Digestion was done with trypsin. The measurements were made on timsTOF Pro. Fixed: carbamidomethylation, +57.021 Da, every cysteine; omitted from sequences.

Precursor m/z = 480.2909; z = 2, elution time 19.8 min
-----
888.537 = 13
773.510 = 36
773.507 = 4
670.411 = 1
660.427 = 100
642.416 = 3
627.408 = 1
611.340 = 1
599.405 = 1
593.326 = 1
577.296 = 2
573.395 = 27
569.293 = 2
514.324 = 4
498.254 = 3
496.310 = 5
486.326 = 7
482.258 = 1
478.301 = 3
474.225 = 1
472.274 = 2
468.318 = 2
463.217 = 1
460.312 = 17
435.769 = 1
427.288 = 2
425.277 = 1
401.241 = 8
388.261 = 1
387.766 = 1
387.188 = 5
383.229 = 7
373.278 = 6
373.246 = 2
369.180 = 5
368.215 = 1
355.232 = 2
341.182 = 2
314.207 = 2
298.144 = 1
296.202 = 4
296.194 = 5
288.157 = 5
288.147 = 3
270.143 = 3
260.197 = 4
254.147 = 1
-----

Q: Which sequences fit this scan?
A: ADISLSLLK
How sure: 99%

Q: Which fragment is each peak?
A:
* 260.197 = y2
* 270.143 = internal SLS-H2O
* 288.157 = internal SLS
* 296.194 = internal ISL-H2O
* 314.207 = internal ISL
* 369.180 = b4-H2O
* 373.278 = y3
* 387.188 = b4
* 401.241 = internal ISLS
* 427.288 = internal LSLL
* 435.769 = y8-H2O++
* 460.312 = y4
* 482.258 = b5-H2O
* 569.293 = b6-H2O
* 573.395 = y5
* 642.416 = y6-H2O
* 660.427 = y6
* 773.510 = y7
* 888.537 = y8

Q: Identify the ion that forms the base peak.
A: The peak at m/z 660.427 is assigned to y6, which represents the last 6 residues (SLSLLK), charge 1+.

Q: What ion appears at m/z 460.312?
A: You are looking at y4 at m/z 460.312, which corresponds to the last 4 residues (SLLK), charge 1+.

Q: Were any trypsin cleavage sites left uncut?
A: No, none.